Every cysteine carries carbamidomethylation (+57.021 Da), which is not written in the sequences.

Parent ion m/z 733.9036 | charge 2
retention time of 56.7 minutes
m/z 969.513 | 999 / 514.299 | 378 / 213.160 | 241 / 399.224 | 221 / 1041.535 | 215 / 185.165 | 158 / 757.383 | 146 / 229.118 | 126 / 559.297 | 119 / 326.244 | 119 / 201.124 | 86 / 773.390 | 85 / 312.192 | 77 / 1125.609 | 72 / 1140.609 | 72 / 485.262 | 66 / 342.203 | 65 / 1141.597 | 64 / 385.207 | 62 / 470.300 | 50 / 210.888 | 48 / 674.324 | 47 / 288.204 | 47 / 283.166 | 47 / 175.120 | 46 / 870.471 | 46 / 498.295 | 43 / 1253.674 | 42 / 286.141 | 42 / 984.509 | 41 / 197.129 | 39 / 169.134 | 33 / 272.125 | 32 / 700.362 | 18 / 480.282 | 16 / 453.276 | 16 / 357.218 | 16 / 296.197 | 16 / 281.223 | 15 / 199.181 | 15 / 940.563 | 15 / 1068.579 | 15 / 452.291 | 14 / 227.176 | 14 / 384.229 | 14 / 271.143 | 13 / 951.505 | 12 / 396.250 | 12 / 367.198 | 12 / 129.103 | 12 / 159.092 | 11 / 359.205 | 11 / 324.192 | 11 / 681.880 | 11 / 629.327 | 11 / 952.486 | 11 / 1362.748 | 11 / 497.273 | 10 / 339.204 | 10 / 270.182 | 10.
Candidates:
#1 DLLGVPVVDGNAAAR 99%
Precursor error: +2.6 ppm
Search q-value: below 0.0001
Stretches of unproven order: D1-L2, P6-V7, G10-A14
Fragment ions:
m/z 969.513 | 999 [y10] / 514.299 | 378 [unassigned] / 213.160 | 241 [unassigned] / 399.224 | 221 [b4] / 1041.535 | 215 [unassigned] / 185.165 | 158 [unassigned] / 757.383 | 146 [unassigned] / 229.118 | 126 [b2] / 559.297 | 119 [y6] / 326.244 | 119 [unassigned] / 201.124 | 86 [a2] / 773.390 | 85 [y8] / 312.192 | 77 [unassigned] / 1125.609 | 72 [y12] / 1140.609 | 72 [unassigned] / 485.262 | 66 [y10(2+)] / 342.203 | 65 [b3] / 1141.597 | 64 [unassigned] / 385.207 | 62 [unassigned] / 470.300 | 50 [a5] / 210.888 | 48 [unassigned] / 674.324 | 47 [y7] / 288.204 | 47 [unassigned] / 283.166 | 47 [unassigned] / 175.120 | 46 [y1] / 870.471 | 46 [unassigned] / 498.295 | 43 [b5] / 1253.674 | 42 [unassigned] / 286.141 | 42 [unassigned] / 984.509 | 41 [unassigned] / 197.129 | 39 [internal VP] / 169.134 | 33 [internal VP-CO] / 272.125 | 32 [internal VDG] / 700.362 | 18 [unassigned] / 480.282 | 16 [b5-H2O] / 453.276 | 16 [unassigned] / 357.218 | 16 [unassigned] / 296.197 | 16 [internal VPV] / 281.223 | 15 [unassigned] / 199.181 | 15 [internal LL-CO] / 940.563 | 15 [unassigned] / 1068.579 | 15 [y11] / 452.291 | 14 [unassigned] / 227.176 | 14 [internal LL] / 384.229 | 14 [unassigned] / 271.143 | 13 [unassigned] / 951.505 | 12 [y10-H2O] / 396.250 | 12 [unassigned] / 367.198 | 12 [unassigned] / 129.103 | 12 [unassigned] / 159.092 | 11 [unassigned] / 359.205 | 11 [unassigned] / 324.192 | 11 [b3-H2O] / 681.880 | 11 [unassigned] / 629.327 | 11 [unassigned] / 952.486 | 11 [y10-NH3] / 1362.748 | 11 [unassigned] / 497.273 | 10 [unassigned] / 339.204 | 10 [unassigned] / 270.182 | 10 [internal LGV].
Likely also present: VILVGNLGADPEIR, charge 2, m/z 733.42; its peaks: b2 = 213.160; y2 = 288.204; b3 = 326.244; y4 = 514.299; y5 = 629.327; y6 = 700.362; y7 = 757.383; y8 = 870.471; y9 = 984.509; y10 = 1041.535; y11 = 1140.609

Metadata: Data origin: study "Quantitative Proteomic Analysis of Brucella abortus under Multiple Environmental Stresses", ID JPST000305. Biological source: Brucella abortus. Conditions of this sample: strain: 104-M; material: cells. The sample was digested using trypsin. Measurements were performed with Q Exactive as the instrument.